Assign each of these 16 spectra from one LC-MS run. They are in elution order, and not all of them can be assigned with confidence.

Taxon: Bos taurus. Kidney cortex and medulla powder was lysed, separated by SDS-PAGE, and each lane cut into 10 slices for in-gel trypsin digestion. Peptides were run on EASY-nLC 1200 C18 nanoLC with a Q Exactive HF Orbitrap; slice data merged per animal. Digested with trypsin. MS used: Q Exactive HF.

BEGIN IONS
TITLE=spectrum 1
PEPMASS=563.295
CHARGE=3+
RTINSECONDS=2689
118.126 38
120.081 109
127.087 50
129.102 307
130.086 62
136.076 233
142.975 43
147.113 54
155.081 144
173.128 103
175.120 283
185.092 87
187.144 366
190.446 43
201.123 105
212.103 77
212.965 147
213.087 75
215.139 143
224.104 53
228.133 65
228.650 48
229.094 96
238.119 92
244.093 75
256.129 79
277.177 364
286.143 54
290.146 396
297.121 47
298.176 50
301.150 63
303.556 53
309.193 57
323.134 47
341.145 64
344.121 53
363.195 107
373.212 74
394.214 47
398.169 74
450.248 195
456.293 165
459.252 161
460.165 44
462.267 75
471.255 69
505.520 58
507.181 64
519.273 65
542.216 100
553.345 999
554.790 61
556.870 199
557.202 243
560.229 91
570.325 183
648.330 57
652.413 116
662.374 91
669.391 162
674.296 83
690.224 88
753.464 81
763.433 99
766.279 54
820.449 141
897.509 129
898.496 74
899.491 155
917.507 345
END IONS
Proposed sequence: ETQGSGPLPGTVTVTSR as its M+1 isotope (99%)
Source protein: Nectin cell adhesion molecule 2 (NECTIN2, A0A3Q1MRJ9)
Neutral mass: 1686.863 Da (M+1 peak)
Residues whose order the peaks leave open: E1-G6, P7-L8, V12-T13, T15-S16
Ions assigned:
175.120  y1
213.087  b2-H2O
238.119  internal PGT-H2O
256.129  internal PGT
341.145  b3-H2O
363.195  y3
373.212  y7-H2O²⁺
398.169  b4-H2O
450.248  y9-H2O²⁺
459.252  y9²⁺
462.267  y4
542.216  b6-H2O
560.229  b6
662.374  y6
763.433  y7
820.449  y8
899.491  y9-H2O
917.507  y9

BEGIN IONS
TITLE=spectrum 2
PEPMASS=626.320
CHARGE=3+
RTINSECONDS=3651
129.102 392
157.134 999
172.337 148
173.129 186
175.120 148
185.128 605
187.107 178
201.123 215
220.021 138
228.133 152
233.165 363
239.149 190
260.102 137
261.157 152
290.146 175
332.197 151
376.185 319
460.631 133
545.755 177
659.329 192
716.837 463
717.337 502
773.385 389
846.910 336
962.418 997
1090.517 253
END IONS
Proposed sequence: ALFLDVQKPSQDEW(ox)GK (35%); else ALFLDVQKP(ox)SQDEWGK (5%)
Neutral mass: 1875.938 Da
Ions assigned for the leading candidate:
129.102  y1-H2O
157.134  a2
185.128  b2
187.107  y2-NH3
228.133  internal VQ
233.165  internal LF-CO
260.102  internal W(ox)G
261.157  internal LF
332.197  b3
376.185  internal FLD
545.755  y9²⁺
659.329  y11²⁺
716.837  y12²⁺
717.337  y12²⁺ iso1
773.385  y13²⁺
846.910  y14²⁺
962.418  y8
1090.517  y9

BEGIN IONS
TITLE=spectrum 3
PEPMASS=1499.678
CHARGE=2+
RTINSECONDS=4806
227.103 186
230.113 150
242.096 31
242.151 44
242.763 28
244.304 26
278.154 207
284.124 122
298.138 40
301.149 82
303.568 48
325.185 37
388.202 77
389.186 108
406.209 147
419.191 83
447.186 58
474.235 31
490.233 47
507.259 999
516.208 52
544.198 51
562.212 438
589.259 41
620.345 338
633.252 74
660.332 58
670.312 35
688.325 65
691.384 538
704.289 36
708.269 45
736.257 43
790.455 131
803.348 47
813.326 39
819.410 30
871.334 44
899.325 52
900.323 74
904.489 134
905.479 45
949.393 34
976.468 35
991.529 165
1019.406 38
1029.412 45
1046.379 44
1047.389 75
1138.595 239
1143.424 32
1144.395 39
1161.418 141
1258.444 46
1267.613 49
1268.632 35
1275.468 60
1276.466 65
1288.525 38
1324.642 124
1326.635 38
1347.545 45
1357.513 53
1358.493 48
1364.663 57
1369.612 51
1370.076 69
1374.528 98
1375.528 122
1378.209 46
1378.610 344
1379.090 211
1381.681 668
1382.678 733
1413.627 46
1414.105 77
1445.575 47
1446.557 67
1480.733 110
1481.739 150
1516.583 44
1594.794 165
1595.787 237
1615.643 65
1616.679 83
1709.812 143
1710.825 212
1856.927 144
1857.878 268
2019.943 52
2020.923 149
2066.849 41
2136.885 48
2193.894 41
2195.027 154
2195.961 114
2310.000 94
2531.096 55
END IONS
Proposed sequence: VAAPEGYDC(pam)YFDN(deam)VGGEFSNVAITQMK as its M+1 isotope (50%); else VAAPEGYDC(pam)YFDNVGGEFSNVAITQMK as its M+2 isotope (40%)
Source protein: Prostaglandin reductase 1 (PTGR1, F1N2W0)
Neutral mass: 2997.341 Da (M+1 peak)
Ions assigned for the leading candidate:
227.103  internal PE
230.113  internal TQ
242.151  b3
278.154  y2
284.124  internal PEG
298.138  internal APE
301.149  internal SNV
388.202  y3-H2O
389.186  y3-NH3
406.209  y3
447.186  internal PEGY
490.233  y4-NH3
507.259  y4
562.212  internal PEGYD
620.345  y5
660.332  a7
670.312  b7-H2O
688.325  b7
691.384  y6
736.257  internal PEGYDC(pam)
790.455  y7
803.348  b8
904.489  y8
991.529  y9
1138.595  y10
1267.613  y11
1324.642  y12
1364.663  y13-NH3
1369.612  y24-H2O²⁺
1370.076  y24-NH3²⁺
1378.610  y24²⁺
1381.681  y13
1382.678  y13 iso1
1414.105  y25²⁺
1480.733  y14
1481.739  y14 iso1
1595.787  y15
1616.679  b14
1710.825  y16
1857.878  y17
2020.923  y18
2310.000  y20

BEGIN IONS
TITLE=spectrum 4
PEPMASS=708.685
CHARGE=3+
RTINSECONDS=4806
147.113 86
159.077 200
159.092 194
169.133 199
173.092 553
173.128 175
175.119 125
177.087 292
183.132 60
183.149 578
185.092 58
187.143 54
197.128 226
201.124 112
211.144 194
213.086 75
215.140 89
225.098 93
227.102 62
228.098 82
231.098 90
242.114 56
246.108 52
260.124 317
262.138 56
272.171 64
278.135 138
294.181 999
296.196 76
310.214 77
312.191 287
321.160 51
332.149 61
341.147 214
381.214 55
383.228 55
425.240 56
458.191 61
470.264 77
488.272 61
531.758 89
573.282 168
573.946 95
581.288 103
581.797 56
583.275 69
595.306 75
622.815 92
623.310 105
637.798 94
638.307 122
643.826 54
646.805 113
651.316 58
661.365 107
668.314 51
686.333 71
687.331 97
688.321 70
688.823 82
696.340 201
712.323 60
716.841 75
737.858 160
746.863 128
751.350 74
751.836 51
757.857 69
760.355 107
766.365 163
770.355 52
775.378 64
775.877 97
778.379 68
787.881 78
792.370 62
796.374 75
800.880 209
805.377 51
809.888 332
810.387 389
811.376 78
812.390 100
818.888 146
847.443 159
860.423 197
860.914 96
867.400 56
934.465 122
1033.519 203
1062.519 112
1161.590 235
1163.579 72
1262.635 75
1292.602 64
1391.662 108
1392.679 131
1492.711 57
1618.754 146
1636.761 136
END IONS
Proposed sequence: VPVLDHWWQTETGSPITAS (99%)
Source protein: Acyl-CoA synthetase short-chain family member 3, mitochondrial (ACSS3, A7MB45)
Neutral mass: 2123.033 Da
Residues whose order the peaks leave open: V1-P2, L4-D5, P15-I16, A18-S19
Ions assigned:
159.077  y2-H2O
159.092  imm(W)
169.133  a2
173.092  internal TA
177.087  y2
183.149  internal PI-CO
185.092  internal SP
187.143  internal IT-CO
197.128  b2
211.144  internal PI
213.086  internal TE-H2O
215.140  internal IT
228.098  internal TGS-H2O
231.098  internal TE
242.114  internal GSP
246.108  internal TGS
260.124  y3-H2O
278.135  y3
294.181  internal PIT-H2O
296.196  b3
310.214  internal PVL
312.191  internal PIT
383.228  internal PITA
425.240  internal PVLD
470.264  y5-H2O
488.272  y5
581.288  b9²⁺
622.815  b10-H2O²⁺
623.310  b10-NH3²⁺
661.365  b6
687.331  b11-H2O²⁺
696.340  b11²⁺
737.858  b12-H2O²⁺
746.863  b12²⁺
766.365  b13-H2O²⁺
775.378  b13²⁺
775.877  b13²⁺ iso1
792.370  y14-NH3²⁺
800.880  y14²⁺
809.888  b14-H2O²⁺
810.387  b14-NH3²⁺
818.888  b14²⁺
847.443  b7
1033.519  b8
1062.519  precursor²⁺
1161.590  b9
1262.635  b10
1391.662  b11
1492.711  b12
1618.754  b14-H2O
1636.761  b14

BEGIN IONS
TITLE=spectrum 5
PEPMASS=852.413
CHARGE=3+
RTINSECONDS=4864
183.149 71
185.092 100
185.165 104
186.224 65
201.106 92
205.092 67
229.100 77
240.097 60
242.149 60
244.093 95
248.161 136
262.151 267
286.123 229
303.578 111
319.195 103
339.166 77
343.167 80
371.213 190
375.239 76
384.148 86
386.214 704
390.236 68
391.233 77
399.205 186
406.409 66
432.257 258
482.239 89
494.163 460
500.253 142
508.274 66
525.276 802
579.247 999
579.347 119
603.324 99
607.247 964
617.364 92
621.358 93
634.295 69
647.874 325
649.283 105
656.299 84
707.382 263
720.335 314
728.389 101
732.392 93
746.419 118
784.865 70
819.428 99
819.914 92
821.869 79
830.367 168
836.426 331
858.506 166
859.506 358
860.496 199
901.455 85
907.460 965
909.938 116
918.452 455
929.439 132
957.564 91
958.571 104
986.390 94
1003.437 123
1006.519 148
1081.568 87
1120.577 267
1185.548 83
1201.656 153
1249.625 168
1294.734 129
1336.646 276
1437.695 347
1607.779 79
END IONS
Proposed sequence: ARDC(triox)LIPMGITSENVAEQFGISR (85%)
Source protein: Acetyl-CoA acyltransferase 1 (ACAA1, Q3ZC41)
Neutral mass: 2554.217 Da
Residues whose order the peaks leave open: A1-D3, P7-M8, G9-I10, Q18-F19, S22-R23
Ions assigned:
201.106  internal PM-CO
229.100  internal PM
244.093  internal EN
262.151  y2
286.123  internal PMG
343.167  b3
375.239  y3
399.205  internal IPMG
432.257  y4
494.163  b4
500.253  internal PMGIT
607.247  b5
707.382  y6
720.335  b6
836.426  y7
907.460  y8
909.938  y17-NH3²⁺
918.452  y17²⁺
1006.519  y9
1120.577  y10
1249.625  y11
1336.646  y12
1437.695  y13
1607.779  y15

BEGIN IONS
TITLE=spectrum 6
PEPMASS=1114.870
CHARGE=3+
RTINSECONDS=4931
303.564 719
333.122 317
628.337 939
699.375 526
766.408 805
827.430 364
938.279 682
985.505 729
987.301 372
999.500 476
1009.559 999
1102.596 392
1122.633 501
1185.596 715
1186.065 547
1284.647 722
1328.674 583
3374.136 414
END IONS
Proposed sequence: EAGGDEIDWGDDATALQITVVEAGTQAPEGVAR as its M+1 isotope (60%)
Neutral mass: 3341.588 Da (M+1 peak)
Ions assigned:
628.337  y6
699.375  y7
827.430  y8
985.505  y10
1185.596  y12
1284.647  y13

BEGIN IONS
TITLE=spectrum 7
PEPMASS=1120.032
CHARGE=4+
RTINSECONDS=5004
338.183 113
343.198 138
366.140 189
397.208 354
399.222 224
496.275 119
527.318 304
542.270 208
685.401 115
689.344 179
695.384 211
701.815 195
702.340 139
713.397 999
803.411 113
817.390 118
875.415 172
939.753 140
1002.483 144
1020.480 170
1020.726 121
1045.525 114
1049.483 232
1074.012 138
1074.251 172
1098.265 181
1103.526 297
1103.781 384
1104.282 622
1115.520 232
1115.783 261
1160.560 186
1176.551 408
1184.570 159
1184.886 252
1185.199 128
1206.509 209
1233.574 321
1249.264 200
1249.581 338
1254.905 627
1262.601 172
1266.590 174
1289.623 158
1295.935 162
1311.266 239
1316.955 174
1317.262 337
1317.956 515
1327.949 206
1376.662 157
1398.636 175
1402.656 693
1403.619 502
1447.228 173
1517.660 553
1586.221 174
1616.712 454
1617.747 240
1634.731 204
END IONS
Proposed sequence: ALVDKWPDFNTVVIRPQEQEM(ox)TDDLDHYTNTYQVYSK as its M+2 isotope (45%); else ALVDKWPDFN(deam)TVVIRPQEQEM(ox)TDDLDHYTNTYQVYSK as its M+1 isotope (30%); else ALVDKWPDFNTVVIRPQEQ(deam)EM(ox)TDDLDHYTNTYQVYSK as its M+1 isotope (5%); else ALVDKWPDFNTVVIRPQ(deam)EQEM(ox)TDDLDHYTNTYQVYSK as its M+1 isotope (5%)
Neutral mass: 4476.099 Da (M+2 peak)
Ions assigned for the leading candidate:
343.198  internal VDK
397.208  y3
399.222  b4
496.275  y4
527.318  b5
685.401  a6
695.384  b6-H2O
702.340  y11²⁺
713.397  b6
1002.483  y8
1103.526  y9
1249.581  y10-NH3
1254.905  y31³⁺
1266.590  y10
1316.955  y32³⁺
1586.221  y26-NH3²⁺

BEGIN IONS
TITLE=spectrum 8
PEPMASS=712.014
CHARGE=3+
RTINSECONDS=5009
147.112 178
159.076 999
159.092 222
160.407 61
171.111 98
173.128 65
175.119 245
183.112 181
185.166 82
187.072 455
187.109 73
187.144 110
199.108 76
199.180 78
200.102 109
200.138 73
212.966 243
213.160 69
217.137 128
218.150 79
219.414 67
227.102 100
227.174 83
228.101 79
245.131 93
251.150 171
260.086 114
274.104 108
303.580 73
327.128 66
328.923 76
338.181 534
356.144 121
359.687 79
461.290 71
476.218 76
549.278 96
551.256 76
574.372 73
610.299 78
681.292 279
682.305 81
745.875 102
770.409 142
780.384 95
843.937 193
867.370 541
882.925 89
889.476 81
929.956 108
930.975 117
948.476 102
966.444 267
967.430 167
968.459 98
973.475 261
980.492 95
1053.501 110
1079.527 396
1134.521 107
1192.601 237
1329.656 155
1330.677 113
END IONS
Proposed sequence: DASGDFPLHLLVWNNDYR as its M+2 isotope (99%)
Source protein: Ankyrin repeat domain 13A (ANKRD13A, F1N545)
Neutral mass: 2133.020 Da (M+2 peak)
Residues whose order the peaks leave open: D1-A2, G4-D5, P7-L8, N14-D16
Ions assigned:
159.076  a2
159.092  imm(W)
175.119  y1
185.166  internal LV-CO
187.072  b2
199.180  internal LL-CO
213.160  internal LV
227.174  internal LL
251.150  internal LH
260.086  internal SGD
274.104  b3
338.181  y2
574.372  internal PLHLL
681.292  y5
770.409  y12²⁺
843.937  y13²⁺
867.370  y6
929.956  y15²⁺
966.444  y7
973.475  y16²⁺
1053.501  b10
1079.527  y8
1192.601  y9
1329.656  y10

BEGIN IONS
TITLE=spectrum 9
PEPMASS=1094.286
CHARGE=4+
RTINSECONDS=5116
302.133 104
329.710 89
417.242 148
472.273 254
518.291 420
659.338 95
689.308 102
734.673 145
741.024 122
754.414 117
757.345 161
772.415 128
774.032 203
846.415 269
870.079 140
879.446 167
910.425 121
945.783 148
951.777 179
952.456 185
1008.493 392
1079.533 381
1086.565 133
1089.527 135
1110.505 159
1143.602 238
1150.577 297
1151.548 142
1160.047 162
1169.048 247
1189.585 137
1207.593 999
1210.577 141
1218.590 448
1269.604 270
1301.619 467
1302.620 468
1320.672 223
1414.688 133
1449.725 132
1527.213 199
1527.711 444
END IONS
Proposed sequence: NREELDKYWSQQIEESTTVVTSQTAEIGAAEM(ox)TLTELR as its M+1 isotope (90%)
Neutral mass: 4373.115 Da (M+1 peak)
Residues whose order the peaks leave open: N1-D6, K7-E14, E15-V19, S22-T24, M32-L34, E36-R38
Ions assigned:
302.133  internal TAE
417.242  y3
518.291  y4
757.345  b6
846.415  b21³⁺
879.446  y7
910.425  b14²⁺
951.777  b24³⁺
1008.493  y8
1079.533  y9
1089.527  precursor-H2O⁴⁺
1110.505  b18-H2O²⁺
1143.602  y11-CH4SO
1150.577  y10
1160.047  b19-H2O²⁺
1169.048  b19²⁺
1189.585  y11-H2O
1207.593  y11
1218.590  b20²⁺
1320.672  y12
1449.725  y13
1527.213  b26²⁺
1527.711  b26²⁺ iso1

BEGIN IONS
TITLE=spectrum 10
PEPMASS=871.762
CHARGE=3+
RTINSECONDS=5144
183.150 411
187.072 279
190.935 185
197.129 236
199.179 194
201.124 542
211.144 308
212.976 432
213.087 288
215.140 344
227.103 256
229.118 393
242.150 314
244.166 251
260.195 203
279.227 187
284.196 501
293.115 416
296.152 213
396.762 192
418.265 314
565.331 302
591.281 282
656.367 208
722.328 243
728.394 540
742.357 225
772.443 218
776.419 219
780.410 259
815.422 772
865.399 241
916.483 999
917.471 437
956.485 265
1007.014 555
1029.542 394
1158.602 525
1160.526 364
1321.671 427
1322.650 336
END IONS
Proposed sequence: GIIYGSDGQEASIYELTSYFTGLK as its M+1 isotope (90%)
Source protein: Caspase-8 (CASP8, Q2LGB8)
Neutral mass: 2612.264 Da (M+1 peak)
Residues whose order the peaks leave open: G1-I3, Y4-I13, T21-G22, L23-K24
Ions assigned:
197.129  internal LT-H2O
201.124  y4-NH3²⁺
215.140  internal LT
260.195  y2
284.196  b3
293.115  internal YE
418.265  y4
565.331  y5
728.394  y6
815.422  y7
916.483  y8
1029.542  y9
1158.602  y10
1160.526  b12-H2O
1321.671  y11

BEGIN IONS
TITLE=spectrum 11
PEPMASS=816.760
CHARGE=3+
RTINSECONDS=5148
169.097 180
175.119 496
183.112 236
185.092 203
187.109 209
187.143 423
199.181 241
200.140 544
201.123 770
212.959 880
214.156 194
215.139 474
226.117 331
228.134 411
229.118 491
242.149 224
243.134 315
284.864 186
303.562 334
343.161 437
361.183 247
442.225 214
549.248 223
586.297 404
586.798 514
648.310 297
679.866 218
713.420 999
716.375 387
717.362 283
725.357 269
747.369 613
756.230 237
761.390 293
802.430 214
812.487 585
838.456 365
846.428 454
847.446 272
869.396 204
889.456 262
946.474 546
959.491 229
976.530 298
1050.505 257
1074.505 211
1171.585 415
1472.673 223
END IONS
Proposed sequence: DILTYTELVLDPQGQLVEMNR as its M+1 isotope (90%)
Source protein: acetyl-CoA carboxylase (ACACB, A0ABI0NPZ4)
Neutral mass: 2447.258 Da (M+1 peak)
Residues whose order the peaks leave open: D1-I2, L3-D11, P12-Q13, E18-N20
Ions assigned:
175.119  y1
201.123  a2
229.118  b2
549.248  y4
586.297  y10²⁺
586.798  y10²⁺ iso1
648.310  y5
761.390  y6
889.456  y7
946.474  y8
1171.585  y10

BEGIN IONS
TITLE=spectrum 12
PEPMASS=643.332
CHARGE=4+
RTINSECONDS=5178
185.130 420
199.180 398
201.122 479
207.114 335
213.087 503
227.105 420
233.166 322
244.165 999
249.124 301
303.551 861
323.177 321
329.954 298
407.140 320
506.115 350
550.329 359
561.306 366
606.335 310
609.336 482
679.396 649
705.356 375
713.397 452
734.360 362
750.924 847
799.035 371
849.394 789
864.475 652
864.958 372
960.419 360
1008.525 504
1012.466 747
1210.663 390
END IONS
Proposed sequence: ASLLAGHGFATLALAYYDFDDLPK as its M+1 isotope (90%)
Neutral mass: 2569.299 Da (M+1 peak)
Residues whose order the peaks leave open: A1-A5, G6-A13, L14-Y16, F19-L22, P23-K24
Ions assigned:
244.165  y2
561.306  b12-H2O²⁺
705.356  y19³⁺
734.360  y6
849.394  y7
1008.525  b11-H2O
1012.466  y8
1210.663  b13

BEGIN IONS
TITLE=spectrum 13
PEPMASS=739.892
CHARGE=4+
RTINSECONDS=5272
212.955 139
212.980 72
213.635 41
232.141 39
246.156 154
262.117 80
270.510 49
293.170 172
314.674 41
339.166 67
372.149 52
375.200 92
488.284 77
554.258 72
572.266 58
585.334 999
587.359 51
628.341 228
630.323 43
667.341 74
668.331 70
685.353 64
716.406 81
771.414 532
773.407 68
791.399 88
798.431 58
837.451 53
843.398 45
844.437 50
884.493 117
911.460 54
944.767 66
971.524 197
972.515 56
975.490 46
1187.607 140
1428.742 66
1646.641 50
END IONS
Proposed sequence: SINGAEIIFNPSATIGALSESLWPIEAR (90%)
Source protein: Beta-ureidopropionase (UPB1, A7MBE8)
Neutral mass: 2955.539 Da
Residues whose order the peaks leave open: S1-E6, F9-I15, G16-L18, S19-E20, A27-R28
Ions assigned:
246.156  y2
262.117  internal FN
293.170  y5²⁺
372.149  internal NGAE
375.200  y3
488.284  y4
554.258  b6-H2O
572.266  b6
585.334  y5
667.341  b7-H2O
668.331  b7-NH3
685.353  b7
771.414  y6
798.431  b8
884.493  y7
971.524  y8
1187.607  y10
1428.742  y13

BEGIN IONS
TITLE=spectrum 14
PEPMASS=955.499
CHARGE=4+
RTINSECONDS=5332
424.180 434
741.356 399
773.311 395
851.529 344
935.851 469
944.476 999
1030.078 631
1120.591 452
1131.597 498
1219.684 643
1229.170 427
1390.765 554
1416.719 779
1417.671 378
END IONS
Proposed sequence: no peptide assigned
Neutral mass: 3817.967 Da

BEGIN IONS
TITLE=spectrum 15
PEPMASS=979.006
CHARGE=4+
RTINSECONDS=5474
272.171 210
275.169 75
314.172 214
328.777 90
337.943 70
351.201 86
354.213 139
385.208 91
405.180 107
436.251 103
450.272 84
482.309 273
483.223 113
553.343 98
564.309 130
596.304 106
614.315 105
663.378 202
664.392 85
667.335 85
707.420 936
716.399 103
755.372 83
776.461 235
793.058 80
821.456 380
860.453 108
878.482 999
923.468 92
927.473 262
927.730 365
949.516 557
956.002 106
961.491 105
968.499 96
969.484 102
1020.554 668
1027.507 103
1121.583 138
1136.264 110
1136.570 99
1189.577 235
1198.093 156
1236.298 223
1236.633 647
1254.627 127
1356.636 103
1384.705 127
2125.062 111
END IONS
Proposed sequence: ALEAGTAAELLDVFLDLEAHGEELAEAIAAGNPGAPLPR as its M+1 isotope (90%)
Neutral mass: 3911.995 Da (M+1 peak)
Residues whose order the peaks leave open: A1-E3, G5-A7, A8-L10, L11-E23, A25-I28, P33-G34, P36-L37, P38-R39
Ions assigned:
272.171  y2
314.172  b3
354.213  y7²⁺
385.208  b4
436.251  internal PGAPL
482.309  y4
553.343  y5
596.304  b7-H2O
614.315  b7
667.335  b8-H2O
707.420  y7
821.456  y8
878.482  y9
927.473  b10
949.516  y10
1020.554  y11
1198.093  b23²⁺
1236.633  b13-H2O
1254.627  b24²⁺

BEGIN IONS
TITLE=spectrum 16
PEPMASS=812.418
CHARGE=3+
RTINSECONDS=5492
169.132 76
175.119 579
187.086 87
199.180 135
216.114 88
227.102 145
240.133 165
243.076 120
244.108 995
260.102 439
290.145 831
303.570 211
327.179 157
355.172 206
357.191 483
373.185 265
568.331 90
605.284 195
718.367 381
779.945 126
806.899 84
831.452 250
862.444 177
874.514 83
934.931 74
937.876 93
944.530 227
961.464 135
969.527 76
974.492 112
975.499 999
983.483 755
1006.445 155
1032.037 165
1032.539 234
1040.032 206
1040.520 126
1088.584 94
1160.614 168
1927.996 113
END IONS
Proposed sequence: GWILPEM(ox)PSLITDILLSLDDR plus a sodium ion in place of a proton (+21.982 Da), site not determined (45%); else GW(ox)ILPEMPSLITDILLSLDDR, carrying a sodium ion in place of a proton (+21.982 Da) at an undetermined site (40%)
Source protein: Methanethiol oxidase (SELENBP1, Q2KJ32)
Neutral mass: 2434.232 Da
Ions assigned for the leading candidate:
175.119  y1
216.114  a2
244.108  b2
290.145  y2
357.191  b3
605.284  y5
831.452  y7
944.530  y8
974.492  y17-H2O²⁺
983.483  y17²⁺
1040.032  y18²⁺
1160.614  y10